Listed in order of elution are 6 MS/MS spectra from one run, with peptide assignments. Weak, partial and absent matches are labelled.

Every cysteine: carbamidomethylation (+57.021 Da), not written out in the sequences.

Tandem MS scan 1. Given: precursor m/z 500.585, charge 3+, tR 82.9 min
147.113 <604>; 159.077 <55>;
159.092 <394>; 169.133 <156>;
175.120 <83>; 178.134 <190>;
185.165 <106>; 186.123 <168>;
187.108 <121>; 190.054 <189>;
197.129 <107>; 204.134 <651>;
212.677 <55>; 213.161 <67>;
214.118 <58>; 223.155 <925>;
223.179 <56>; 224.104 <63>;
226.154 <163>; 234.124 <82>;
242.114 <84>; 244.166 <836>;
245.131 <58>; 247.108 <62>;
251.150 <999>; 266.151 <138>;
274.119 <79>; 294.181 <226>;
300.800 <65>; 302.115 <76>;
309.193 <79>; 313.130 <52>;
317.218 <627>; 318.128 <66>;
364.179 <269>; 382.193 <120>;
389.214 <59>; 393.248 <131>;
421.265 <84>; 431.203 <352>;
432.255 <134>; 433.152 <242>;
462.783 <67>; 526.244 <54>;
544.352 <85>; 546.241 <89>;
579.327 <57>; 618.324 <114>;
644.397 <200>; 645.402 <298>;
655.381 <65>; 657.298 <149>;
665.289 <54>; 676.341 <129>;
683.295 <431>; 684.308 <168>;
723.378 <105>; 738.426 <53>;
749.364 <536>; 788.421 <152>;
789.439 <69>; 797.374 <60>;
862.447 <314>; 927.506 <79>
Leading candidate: not identified
Seems to contain ions of: HLMWDLGK, 2+, precursor 500.26. Ions: y1 147.11, y2 204.13, b2 251.15, y3 317.22, b3 382.19, y5 618.32, b5 683.30, y6 749.36, y7 862.45

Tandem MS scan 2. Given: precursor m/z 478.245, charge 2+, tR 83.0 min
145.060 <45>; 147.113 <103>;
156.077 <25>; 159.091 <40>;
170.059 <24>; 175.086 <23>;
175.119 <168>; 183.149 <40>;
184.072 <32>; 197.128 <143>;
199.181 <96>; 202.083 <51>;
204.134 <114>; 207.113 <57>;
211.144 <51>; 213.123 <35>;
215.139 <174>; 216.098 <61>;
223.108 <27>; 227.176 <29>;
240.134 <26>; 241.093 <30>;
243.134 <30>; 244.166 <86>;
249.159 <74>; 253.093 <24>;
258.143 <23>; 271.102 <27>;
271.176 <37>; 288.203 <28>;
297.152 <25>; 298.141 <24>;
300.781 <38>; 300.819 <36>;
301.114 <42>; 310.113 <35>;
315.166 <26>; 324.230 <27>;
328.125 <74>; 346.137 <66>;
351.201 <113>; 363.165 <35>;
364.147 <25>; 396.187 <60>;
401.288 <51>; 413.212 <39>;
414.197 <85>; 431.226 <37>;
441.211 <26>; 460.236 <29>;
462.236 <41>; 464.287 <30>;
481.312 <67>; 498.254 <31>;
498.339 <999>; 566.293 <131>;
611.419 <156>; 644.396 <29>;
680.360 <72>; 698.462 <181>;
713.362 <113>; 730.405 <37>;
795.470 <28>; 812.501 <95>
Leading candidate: ELFSQFGK 0.85; something else 0.15
PTMs: none
Theoretical neutral mass: 954.4811 Da
Cleavages seen: 6 of 7
Peak identities:
m/z 147.11: y1
m/z 204.13: y2
m/z 215.14: a2
m/z 240.13: y4²⁺
m/z 243.13: b2
m/z 351.20: y3
m/z 462.24: y4-NH3
m/z 566.29: y5
m/z 713.36: y6

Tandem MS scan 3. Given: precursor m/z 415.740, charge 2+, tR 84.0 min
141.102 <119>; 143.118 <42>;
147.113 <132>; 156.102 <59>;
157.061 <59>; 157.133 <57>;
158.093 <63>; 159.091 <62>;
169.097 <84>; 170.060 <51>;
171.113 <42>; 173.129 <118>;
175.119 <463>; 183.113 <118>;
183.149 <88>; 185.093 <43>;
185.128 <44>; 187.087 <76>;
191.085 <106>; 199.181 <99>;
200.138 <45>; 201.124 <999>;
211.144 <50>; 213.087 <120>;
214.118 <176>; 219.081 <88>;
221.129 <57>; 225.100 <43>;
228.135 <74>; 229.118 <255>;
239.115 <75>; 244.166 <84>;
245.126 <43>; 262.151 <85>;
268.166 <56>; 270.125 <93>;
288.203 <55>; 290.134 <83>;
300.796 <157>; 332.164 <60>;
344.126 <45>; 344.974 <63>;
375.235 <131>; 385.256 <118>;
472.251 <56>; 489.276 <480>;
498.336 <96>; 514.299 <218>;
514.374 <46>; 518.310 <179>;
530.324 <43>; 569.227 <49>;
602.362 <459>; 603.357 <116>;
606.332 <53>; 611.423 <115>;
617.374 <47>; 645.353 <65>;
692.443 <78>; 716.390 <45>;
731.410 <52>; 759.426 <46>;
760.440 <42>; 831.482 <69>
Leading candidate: DLLNLSR 0.85; something else 0.15
PTMs: none
Theoretical neutral mass: 829.4658 Da
Cleavages seen: 5 of 6
Peak identities:
m/z 158.09: y1-NH3
m/z 175.12: y1
m/z 200.14: internal-LN-CO
m/z 201.12: a2
m/z 228.14: internal-LN
m/z 229.12: b2
m/z 245.13: y2-NH3
m/z 262.15: y2
m/z 375.24: y3
m/z 472.25: y4-NH3
m/z 489.28: y4
m/z 602.36: y5

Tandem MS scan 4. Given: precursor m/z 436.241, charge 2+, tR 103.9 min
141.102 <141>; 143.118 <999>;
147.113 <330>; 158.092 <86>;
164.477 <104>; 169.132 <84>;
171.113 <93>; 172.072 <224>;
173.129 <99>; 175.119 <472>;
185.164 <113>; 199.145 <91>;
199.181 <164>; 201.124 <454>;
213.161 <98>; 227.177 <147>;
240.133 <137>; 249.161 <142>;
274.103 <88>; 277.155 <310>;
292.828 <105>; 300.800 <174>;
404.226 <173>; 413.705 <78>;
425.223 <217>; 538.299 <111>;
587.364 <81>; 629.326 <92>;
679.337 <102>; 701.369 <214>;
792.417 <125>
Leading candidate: GIYLFMK 0.60; something else 0.40
Peak identities:
m/z 143.12: a2
m/z 147.11: y1
m/z 171.11: b2
m/z 425.22: y3
m/z 538.30: y4
m/z 701.37: y5

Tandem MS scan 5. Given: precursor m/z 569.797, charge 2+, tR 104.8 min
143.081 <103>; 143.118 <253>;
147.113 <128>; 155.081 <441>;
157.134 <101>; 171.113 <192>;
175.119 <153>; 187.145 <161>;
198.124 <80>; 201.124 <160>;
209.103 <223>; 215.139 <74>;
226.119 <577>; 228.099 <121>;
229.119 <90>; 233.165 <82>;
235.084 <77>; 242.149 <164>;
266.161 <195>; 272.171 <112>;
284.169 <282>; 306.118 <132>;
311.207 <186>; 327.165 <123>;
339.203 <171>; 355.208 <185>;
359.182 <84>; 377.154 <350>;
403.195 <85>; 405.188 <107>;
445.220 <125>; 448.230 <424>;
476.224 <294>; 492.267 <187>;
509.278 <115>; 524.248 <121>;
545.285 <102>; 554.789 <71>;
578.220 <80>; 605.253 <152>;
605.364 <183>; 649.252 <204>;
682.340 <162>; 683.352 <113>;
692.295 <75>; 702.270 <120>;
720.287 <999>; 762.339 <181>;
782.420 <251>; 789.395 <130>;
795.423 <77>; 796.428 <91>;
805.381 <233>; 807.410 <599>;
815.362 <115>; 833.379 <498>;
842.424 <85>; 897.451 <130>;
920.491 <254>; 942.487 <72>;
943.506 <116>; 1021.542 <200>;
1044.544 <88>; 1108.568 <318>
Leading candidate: LQDPFSLYR 0.35; something else 0.65
Peak identities:
m/z 175.12: y1
m/z 242.15: b2
m/z 782.42: y6
m/z 897.45: y7

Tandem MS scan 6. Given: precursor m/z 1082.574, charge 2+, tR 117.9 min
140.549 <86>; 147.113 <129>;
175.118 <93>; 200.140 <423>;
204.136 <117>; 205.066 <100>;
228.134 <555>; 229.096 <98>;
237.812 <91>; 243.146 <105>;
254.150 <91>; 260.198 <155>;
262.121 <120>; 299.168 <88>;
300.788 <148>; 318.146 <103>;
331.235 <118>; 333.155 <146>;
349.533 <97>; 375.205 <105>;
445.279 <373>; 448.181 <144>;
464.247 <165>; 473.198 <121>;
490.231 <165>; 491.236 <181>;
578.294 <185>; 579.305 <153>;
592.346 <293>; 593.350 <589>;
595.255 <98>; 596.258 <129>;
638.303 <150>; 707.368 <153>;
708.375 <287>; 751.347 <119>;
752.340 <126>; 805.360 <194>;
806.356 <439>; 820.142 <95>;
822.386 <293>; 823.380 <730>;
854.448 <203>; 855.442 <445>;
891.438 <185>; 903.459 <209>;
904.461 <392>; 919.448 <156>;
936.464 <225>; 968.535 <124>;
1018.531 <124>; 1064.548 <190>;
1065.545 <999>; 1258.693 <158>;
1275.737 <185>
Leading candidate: no reliable match

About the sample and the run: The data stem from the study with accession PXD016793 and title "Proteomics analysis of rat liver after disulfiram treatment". The analysed material came from Rattus norvegicus. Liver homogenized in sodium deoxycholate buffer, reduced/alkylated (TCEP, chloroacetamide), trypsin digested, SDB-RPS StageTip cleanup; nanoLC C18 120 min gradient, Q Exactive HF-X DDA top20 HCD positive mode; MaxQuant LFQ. Recorded for this sample: strain: Sprague-Dawley; material: liver; treatment: disulfiram; dose: 100 mg/kg body weight; medium: standard diet; time: 12 weeks. Digestion: trypsin. Fragmentation was done with HCD.